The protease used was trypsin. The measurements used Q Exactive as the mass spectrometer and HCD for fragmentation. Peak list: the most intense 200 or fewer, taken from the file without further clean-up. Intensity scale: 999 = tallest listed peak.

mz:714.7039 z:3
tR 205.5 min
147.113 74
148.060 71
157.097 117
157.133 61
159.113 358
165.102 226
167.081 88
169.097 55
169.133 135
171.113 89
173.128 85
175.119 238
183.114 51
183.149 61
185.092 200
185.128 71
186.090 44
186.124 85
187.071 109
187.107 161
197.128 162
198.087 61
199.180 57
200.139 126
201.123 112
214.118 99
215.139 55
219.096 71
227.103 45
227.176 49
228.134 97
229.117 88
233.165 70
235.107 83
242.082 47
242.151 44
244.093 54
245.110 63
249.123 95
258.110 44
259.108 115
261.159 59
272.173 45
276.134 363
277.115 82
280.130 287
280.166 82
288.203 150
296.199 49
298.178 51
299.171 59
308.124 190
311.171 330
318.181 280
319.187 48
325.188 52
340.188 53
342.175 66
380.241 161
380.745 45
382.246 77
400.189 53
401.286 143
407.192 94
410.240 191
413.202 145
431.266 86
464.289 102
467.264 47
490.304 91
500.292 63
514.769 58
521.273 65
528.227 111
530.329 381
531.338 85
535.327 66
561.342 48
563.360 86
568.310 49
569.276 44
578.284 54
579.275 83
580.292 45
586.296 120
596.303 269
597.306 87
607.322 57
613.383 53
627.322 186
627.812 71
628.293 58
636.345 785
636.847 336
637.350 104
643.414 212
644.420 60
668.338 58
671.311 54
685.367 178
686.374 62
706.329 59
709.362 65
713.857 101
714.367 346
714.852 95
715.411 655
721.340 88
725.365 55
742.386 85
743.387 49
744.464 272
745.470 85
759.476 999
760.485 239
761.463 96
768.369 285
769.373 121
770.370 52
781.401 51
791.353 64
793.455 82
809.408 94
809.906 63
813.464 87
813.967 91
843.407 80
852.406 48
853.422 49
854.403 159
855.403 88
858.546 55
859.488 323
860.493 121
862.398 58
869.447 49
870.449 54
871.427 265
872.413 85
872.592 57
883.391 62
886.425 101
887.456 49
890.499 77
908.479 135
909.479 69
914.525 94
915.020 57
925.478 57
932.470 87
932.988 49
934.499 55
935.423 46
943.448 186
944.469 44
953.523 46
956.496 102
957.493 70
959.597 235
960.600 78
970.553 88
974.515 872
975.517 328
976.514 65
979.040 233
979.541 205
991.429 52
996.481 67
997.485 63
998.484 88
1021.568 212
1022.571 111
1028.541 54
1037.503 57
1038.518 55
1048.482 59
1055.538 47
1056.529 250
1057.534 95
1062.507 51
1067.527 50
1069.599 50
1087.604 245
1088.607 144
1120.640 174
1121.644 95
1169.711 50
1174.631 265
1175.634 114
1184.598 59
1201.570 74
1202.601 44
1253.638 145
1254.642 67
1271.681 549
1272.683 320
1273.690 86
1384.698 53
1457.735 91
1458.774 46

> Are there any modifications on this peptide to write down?
The answer is no.

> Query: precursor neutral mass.
A neutral mass of 2141.090 Da follows from (m/z − 1.00728) × 3.

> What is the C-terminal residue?
Residue: arginine (R).

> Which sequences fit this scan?
#1 FQPVNVGEPSIDDTIEILR, probability 0.99

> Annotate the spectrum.
175.119: y1 | 259.108: b2-NH3 | 276.134: b2 | 280.166: int(PSI-H2O) | 288.203: y2 | 298.178: int(PSI) | 311.171: int(PVN) | 325.188: int(QPV) | 401.286: y3 | 410.240: int(PVNV) | 413.202: int(PSID) | 467.264: int(PVNVG) | 528.227: int(PSIDD) | 530.329: y4 | 569.276: b5-NH3 | 586.296: b5 | 596.303: int(PVNVGE) | 597.306: int(PVNVGE) isotope | 636.345: y11++ | 636.847: y11++ isotope | 637.350: y11++ 2nd isotope | 643.414: y5 | 644.420: y5 isotope | 668.338: b6-NH3 | 685.367: b6 | 686.374: b6 isotope | 725.365: b7-NH3 | 742.386: b7 | 743.387: b7 isotope | 744.464: y6 | 745.470: y6 isotope | 853.422: b8-H2O | 854.403: b8-NH3 | 855.403: b8-NH3 isotope | 859.488: y7 | 860.493: y7 isotope | 871.427: b8 | 925.478: y17-NH3++ | 956.496: y8-H2O | 957.493: y8-H2O isotope | 974.515: y8 | 975.517: y8 isotope | 976.514: y8 2nd isotope | 1037.503: b10-H2O | 1087.604: y9 | 1088.607: y9 isotope | 1174.631: y10 | 1175.634: y10 isotope | 1271.681: y11 | 1272.683: y11 isotope | 1273.690: y11 2nd isotope | 1457.735: y13

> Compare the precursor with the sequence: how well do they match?
The calculated m/z comes out at 714.7074, for an error of -4.9 ppm.

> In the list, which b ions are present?
b2, b5, b6, b7 and b8.

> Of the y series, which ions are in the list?
y1, y2, y3, y4, y5, y6, y7, y8, y9, y10, y11 and y13.